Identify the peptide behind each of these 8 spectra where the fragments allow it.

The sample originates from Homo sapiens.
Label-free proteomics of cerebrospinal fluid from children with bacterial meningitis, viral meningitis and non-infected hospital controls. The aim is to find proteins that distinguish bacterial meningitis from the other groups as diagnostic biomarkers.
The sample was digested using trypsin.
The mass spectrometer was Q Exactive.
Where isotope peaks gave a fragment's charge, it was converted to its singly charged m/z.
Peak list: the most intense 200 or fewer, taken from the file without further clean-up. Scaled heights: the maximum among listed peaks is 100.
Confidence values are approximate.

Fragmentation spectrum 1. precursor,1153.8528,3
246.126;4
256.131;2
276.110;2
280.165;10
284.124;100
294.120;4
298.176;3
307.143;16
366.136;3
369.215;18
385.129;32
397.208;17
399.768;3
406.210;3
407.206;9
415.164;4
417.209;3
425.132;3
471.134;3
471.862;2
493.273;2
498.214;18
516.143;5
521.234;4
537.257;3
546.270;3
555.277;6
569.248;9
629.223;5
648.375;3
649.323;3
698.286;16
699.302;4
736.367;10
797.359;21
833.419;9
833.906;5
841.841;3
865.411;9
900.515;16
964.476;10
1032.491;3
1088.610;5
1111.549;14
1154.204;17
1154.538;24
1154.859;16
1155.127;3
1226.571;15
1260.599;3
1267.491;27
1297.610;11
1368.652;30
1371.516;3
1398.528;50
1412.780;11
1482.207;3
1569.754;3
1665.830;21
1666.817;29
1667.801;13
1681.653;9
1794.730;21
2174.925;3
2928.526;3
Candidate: SHC(+57.02)IAEVEN(-17.03)DEMPADLPSLAADFVESKDVC(+57.02)K [70%]
Fragment ions:
  307.143 y2
  406.210 y3
  521.234 y4
  649.323 y5
  736.367 y6
  865.411 y7
  964.476 y8
  1111.549 y9
  1226.571 y10
  1297.610 y11
  1368.652 y12
  1665.830 y15
  833.419 y15(2+)
  385.129 b3
  498.214 b4
  569.248 b5
  698.286 b6
  797.359 b7
  1267.491 b11
  1398.528 b12
  1681.653 b15
  1794.730 b16
  280.165 LPS-H2O internal
  284.124 PAD internal
  298.176 LPS internal
  369.215 PSLA internal
  397.208 PADL internal
  415.164 MPAD internal
  471.134 EN(-17.03)DE internal
  555.277 PSLAAD internal

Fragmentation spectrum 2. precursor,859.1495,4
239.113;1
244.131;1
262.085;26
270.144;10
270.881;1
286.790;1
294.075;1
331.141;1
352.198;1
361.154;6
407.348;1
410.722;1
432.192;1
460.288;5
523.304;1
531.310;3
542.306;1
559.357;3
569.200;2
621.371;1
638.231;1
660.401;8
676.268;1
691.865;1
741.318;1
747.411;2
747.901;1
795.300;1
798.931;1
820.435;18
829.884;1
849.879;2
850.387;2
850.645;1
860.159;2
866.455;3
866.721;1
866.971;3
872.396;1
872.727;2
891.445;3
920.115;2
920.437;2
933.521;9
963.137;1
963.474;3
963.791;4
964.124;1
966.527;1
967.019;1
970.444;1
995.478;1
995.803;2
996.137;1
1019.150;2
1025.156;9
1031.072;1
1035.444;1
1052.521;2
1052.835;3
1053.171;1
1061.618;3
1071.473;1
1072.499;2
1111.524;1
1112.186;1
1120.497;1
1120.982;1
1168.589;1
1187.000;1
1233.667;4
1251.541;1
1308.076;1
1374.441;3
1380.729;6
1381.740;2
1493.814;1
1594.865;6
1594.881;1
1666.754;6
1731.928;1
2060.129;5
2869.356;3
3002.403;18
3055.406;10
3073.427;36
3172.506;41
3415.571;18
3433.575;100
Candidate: TC(+57.02)VADESAENC(+57.02)DKSLHTLFGDKLC(+57.02)TVATLR and a sodium ion in place of a proton (+21.982 Da), position not fixed by the fragments [90%]
Fragment ions:
  460.288 y4
  559.357 y5
  660.401 y6
  820.435 y7
  410.722 y7(2+)
  933.521 y8
  1061.618 y9
  531.310 y9(2+)
  1233.667 y11
  1380.729 y12
  1493.814 y13
  747.411 y13(2+)
  1594.865 y14
  1731.928 y15
  866.455 y15(2+)
  966.527 y17(2+)
  2060.129 y18
  3002.403 y26
  3073.427 y27
  1025.156 y27(3+)
  3172.506 y28
  1666.754 y29(2+)
  1111.524 y29(3+)
  262.085 b2
  361.154 b3
  432.192 b4
  569.200 b5
  1374.441 b12
  795.300 b14(2+)
  1187.000 b21(2+)
  3055.406 y27-H2O
  3433.575 precursor
  239.113 HT internal
  244.131 DK internal
  331.141 C(+57.02)VA internal
  352.198 LHT internal
  1381.740 y12 13C

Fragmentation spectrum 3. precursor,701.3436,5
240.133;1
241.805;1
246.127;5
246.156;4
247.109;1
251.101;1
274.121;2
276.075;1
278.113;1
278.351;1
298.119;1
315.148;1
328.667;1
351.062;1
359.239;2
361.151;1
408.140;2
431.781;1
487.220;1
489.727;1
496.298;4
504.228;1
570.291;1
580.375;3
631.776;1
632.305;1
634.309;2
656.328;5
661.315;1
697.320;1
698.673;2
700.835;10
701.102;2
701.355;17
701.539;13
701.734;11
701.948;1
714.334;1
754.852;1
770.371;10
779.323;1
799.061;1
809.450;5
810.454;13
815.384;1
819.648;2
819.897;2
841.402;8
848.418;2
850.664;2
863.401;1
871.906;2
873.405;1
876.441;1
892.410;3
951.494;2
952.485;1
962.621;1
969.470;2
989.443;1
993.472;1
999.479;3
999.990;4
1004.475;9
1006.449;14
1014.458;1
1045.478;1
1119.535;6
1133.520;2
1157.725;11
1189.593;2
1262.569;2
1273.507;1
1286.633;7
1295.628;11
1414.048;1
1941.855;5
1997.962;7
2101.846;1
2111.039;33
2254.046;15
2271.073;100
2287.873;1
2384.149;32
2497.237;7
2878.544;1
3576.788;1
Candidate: NLNEKDYELLC(+57.02)LD(-18.01)GTRKPVEEYANC(+57.02)HLAR [50%]; or NLNEKDYELLC(+57.02)LDGT(-18.01)RKPVEEYANC(+57.02)HLAR [30%]
The fragments leave the site open.
Fragment ions (top candidate):
  246.156 y2
  359.239 y3
  496.298 y4
  656.328 y5
  328.667 y5(2+)
  770.371 y6
  841.402 y7
  1004.475 y8
  1133.520 y9
  1262.569 y10
  631.776 y10(2+)
  634.309 y16(3+)
  1997.962 y17
  999.479 y17(2+)
  2111.039 y18
  2271.073 y19
  2384.149 y20
  2497.237 y21
  714.334 b6
  1006.449 b8
  1119.535 b9
  2254.046 y19-NH3
  697.320 b6-NH3
  871.906 b15-H2O(2+)
  246.127 LC(+57.02)-CO internal
  274.121 LC(+57.02) internal
  408.140 DYE internal

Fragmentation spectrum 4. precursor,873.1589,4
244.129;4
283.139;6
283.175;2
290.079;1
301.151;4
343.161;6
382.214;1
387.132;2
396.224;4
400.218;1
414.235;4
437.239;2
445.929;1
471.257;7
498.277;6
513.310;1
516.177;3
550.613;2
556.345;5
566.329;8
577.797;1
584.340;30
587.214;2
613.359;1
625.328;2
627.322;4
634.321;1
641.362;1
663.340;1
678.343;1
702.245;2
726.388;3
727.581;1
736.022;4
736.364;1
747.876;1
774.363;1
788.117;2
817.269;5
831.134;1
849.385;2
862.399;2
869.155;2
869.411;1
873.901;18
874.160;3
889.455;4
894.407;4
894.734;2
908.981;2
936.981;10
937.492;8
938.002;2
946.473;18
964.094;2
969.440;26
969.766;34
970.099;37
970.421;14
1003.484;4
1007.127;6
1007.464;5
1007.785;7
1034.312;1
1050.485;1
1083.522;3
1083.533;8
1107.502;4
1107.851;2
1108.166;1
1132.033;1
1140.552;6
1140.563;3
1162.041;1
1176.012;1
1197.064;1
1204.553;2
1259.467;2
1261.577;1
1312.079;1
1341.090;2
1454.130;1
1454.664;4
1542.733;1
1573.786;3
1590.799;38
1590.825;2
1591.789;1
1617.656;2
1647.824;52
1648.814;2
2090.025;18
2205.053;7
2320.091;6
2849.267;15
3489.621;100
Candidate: AVGDKLPEC(+57.02)EADDGC(+57.02)PK(+57.02)PPEIAHGYVEHSVR [35%]; or AVGDKLPEC(+57.02)EADDGC(+57.02)PKPPE(+57.02)IAHGYVEHSVR [25%]; or AVGDKLPEC(+57.02)EADDGC(+57.02)PKPPEIAH(+57.02)GYVEHSVR [10%]
The fragments leave the site open.
Fragment ions (top candidate):
  498.277 y4
  627.322 y5
  726.388 y6
  889.455 y7
  946.473 y8
  1083.533 y9
  1590.799 y14
  936.981 y16(2+)
  678.343 y17(3+)
  2090.025 y18
  2205.053 y19
  2320.091 y20
  969.440 y25(3+)
  1007.127 y26(3+)
  343.161 b4
  471.257 b5
  584.340 b6
  1617.656 b15
  625.328 y11-H2O(2+)
  1573.786 y14-NH3
  566.329 b6-H2O
  556.345 a6
  3489.621 precursor
  244.129 DK internal
  283.175 PK(+57.02) internal
  290.079 EC(+57.02) internal
  301.151 GDK internal
  387.132 PEC(+57.02) internal
  400.218 VGDK internal
  414.235 GDKL internal
  437.239 PPEI internal
  516.177 PEC(+57.02)E internal
  587.214 PEC(+57.02)EA internal
  702.245 PEC(+57.02)EAD internal
  969.766 y25(3+) 13C
  970.099 y25(3+) 13C2
  1007.464 y26(3+) 13C

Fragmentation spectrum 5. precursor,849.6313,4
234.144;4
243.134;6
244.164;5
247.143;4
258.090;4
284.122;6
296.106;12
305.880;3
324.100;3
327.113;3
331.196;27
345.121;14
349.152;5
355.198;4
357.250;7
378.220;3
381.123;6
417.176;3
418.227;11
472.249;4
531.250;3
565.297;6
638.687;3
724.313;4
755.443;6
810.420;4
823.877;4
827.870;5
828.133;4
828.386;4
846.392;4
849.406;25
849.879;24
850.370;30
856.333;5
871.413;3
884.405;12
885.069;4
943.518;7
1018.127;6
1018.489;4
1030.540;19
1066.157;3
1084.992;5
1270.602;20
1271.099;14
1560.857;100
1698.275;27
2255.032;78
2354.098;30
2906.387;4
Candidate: SPC(+57.02)YGYQWVSEEHEEAHH(+57.02)TAYLVFSPSK [10%]; or SPC(+57.02)YGYQWVSEEH(+57.02)EEAHHTAYLVFSPSK [10%]; or SPC(+57.02)YGYQWVSEEHEEAH(+57.02)HTAYLVFSPSK [10%]
The fragments leave the site open.
Fragment ions (top candidate):
  234.144 y2
  331.196 y3
  418.227 y4
  565.297 y5
  2255.032 y19
  2354.098 y20
  1270.602 y21(2+)
  827.870 y27(4+)
  345.121 b3
  856.333 b7
  327.113 b3-H2O
  349.152 GYQ internal
  381.123 C(+57.02)YG internal
  1271.099 y21(2+) 13C

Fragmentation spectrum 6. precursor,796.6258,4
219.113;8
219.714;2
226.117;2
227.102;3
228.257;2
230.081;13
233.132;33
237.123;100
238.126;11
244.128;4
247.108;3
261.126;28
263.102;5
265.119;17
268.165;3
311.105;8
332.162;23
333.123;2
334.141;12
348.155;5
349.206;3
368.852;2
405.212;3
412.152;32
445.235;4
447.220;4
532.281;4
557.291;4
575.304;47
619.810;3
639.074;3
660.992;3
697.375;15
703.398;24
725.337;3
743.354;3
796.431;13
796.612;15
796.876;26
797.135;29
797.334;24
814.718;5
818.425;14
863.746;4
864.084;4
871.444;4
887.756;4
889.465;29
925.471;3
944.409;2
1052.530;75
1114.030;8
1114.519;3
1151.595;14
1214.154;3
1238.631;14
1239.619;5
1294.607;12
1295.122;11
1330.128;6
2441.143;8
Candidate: TYM(+15.99)LAFDVNDEKNW(+31.99)GLSVYADKPETTK [75%]
Fragment ions:
  349.206 y3
  575.304 y5
  703.398 y6
  818.425 y7
  889.465 y8
  445.235 y8(2+)
  1052.530 y9
  1151.595 y10
  1238.631 y11
  619.810 y11(2+)
  1114.030 y19(2+)
  2441.143 y21
  1294.607 y22(2+)
  1330.128 y23(2+)
  265.119 b2
  412.152 b3
  743.354 b6
  557.291 y5-H2O
  871.444 y8-H2O
  247.108 b2-H2O
  348.155 b3-CH4SO
  532.281 b5-CH4SO
  725.337 b6-H2O
  237.123 a2
  219.113 AF internal
  227.102 PE internal
  233.132 M(+15.99)L-CO internal
  244.128 DK internal
  261.126 M(+15.99)L internal
  263.102 FD internal
  311.105 YM(+15.99) internal
  332.162 M(+15.99)LA internal
  334.141 AFD internal
  238.126 a2 13C

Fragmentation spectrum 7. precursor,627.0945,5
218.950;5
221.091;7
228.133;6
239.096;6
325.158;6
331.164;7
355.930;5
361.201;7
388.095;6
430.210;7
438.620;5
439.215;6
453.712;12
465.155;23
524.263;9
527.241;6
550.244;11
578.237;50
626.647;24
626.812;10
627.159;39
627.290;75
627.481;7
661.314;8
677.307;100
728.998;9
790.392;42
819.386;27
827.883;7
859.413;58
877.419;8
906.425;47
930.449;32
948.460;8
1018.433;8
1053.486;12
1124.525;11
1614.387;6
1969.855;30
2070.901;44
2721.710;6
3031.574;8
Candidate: C(+39.99)SPHLVLSALTSDNHGATYAFSGTHYWR [70%]
Fragment ions:
  361.201 y2
  524.263 y3
  661.314 y4
  331.164 y4(2+)
  819.386 y6
  906.425 y7
  453.712 y7(2+)
  1053.486 y8
  527.241 y8(2+)
  1124.525 y9
  1969.855 y17
  2070.901 y18
  465.155 b4
  578.237 b5
  677.307 b6
  790.392 b7
  877.419 b8
  439.215 b8(2+)
  948.460 b9
  859.413 b8-H2O
  430.210 b8-H2O(2+)
  930.449 b9-H2O
  827.883 b16-H2O(2+)
  550.244 a5

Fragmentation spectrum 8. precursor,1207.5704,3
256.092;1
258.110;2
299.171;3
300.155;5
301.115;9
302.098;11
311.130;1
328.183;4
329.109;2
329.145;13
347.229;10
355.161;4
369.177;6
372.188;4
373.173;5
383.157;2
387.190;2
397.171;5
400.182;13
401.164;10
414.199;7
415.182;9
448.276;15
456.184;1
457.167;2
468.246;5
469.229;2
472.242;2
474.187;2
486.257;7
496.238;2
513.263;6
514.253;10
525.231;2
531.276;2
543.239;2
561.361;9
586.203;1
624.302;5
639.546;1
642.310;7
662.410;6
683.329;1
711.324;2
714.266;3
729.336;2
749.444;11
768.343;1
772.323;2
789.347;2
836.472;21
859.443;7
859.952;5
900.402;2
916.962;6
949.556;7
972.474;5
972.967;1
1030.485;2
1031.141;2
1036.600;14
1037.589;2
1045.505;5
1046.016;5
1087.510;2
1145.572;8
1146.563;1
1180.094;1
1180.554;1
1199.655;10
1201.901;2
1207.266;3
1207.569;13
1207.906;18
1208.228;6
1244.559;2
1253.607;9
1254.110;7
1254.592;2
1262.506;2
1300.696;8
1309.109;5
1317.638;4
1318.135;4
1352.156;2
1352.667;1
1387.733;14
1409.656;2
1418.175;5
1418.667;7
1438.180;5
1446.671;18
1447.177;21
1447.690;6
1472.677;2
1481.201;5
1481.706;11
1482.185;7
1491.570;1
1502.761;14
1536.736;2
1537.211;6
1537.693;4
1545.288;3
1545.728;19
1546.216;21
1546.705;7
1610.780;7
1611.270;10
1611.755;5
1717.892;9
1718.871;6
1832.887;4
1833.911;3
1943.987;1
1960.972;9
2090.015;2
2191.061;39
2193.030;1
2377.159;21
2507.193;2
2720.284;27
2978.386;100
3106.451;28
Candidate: VDNALQ(+0.98)SGNSQESVTEQDSKDSTYSLSSTLTLSK [55%]; or VDN(+0.98)ALQSGNSQESVTEQDSKDSTYSLSSTLTLSK [15%]
The fragments leave the site open.
Fragment ions (top candidate):
  347.229 y3
  448.276 y4
  561.361 y5
  662.410 y6
  749.444 y7
  836.472 y8
  949.556 y9
  1036.600 y10
  1199.655 y11
  1300.696 y12
  1387.733 y13
  1502.761 y14
  1717.892 y16
  859.443 y16(2+)
  916.962 y17(2+)
  1960.972 y18
  2090.015 y19
  1045.505 y19(2+)
  2191.061 y20
  1145.572 y21(2+)
  2377.159 y22
  1253.607 y23(2+)
  1317.638 y24(2+)
  1418.175 y26(2+)
  1446.671 y27(2+)
  329.145 b3
  400.182 b4
  513.263 b5
  642.310 b6
  729.336 b7
  900.402 b9
  972.474 y18-NH3(2+)
  1087.510 y20-NH3(2+)
  1309.109 y24-NH3(2+)
  1352.156 y25-H2O(2+)
  1409.656 y26-NH3(2+)
  1438.180 y27-NH3(2+)
  1481.201 y28-H2O(2+)
  1545.728 y29-H2O(2+)
  383.157 b4-NH3
  496.238 b5-NH3
  624.302 b6-H2O
  711.324 b7-H2O
  372.188 a4
  1201.901 precursor-NH3(3+)
  1207.569 precursor(3+)
  258.110 QE internal
  299.171 NAL internal
  301.115 DNA internal
  387.190 LQ(+0.98)SG internal
  414.199 DNAL internal
  474.187 TEQD internal
  859.952 y16(2+) 13C
  1046.016 y19(2+) 13C
  1207.906 precursor(3+) 13C
  1254.110 y23(2+) 13C
  1318.135 y24(2+) 13C
  1352.667 y25-H2O(2+) 13C
  1418.667 y26(2+) 13C
  1447.177 y27(2+) 13C
  1447.690 y27(2+) 13C2
  1481.706 y28-H2O(2+) 13C
  1546.216 y29-H2O(2+) 13C